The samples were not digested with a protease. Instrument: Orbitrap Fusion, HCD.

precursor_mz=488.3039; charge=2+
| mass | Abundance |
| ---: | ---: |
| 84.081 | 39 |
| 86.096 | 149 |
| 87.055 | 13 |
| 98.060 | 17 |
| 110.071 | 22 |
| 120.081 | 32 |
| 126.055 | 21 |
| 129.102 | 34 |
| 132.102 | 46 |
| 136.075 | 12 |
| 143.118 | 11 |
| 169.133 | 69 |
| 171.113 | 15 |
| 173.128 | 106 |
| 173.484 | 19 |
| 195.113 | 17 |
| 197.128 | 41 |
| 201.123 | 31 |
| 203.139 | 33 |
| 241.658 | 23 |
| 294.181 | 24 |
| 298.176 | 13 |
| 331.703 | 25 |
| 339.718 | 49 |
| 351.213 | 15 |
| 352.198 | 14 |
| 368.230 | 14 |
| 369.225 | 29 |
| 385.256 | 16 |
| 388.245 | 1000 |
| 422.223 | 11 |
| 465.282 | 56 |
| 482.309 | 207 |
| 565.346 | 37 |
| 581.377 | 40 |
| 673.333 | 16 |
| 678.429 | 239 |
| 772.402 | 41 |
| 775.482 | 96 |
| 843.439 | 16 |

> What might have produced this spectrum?
- SLPPVPPRL (prob. 99%)

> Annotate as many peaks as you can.
mz,ion
86.096,imm(L/I)
132.102,y1
169.133,PV-28 internal
173.128,a2
195.113,PP internal
197.128,PV internal
201.123,b2
241.658,y4^2+
294.181,PPV internal
298.176,b3
339.718,y6^2+
351.213,PPR internal
368.230,y3-17
385.256,y3
388.245,y7^2+
465.282,y4-17
482.309,y4
581.377,y5
678.429,y6
775.482,y7

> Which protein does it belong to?
E3 ubiquitin-protein ligase CBL (CBL, P22681), residues 492 to 500 (not unique: other genes encoding it, 1).

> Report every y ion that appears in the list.
y1, y3, y4, y5, y6 and y7.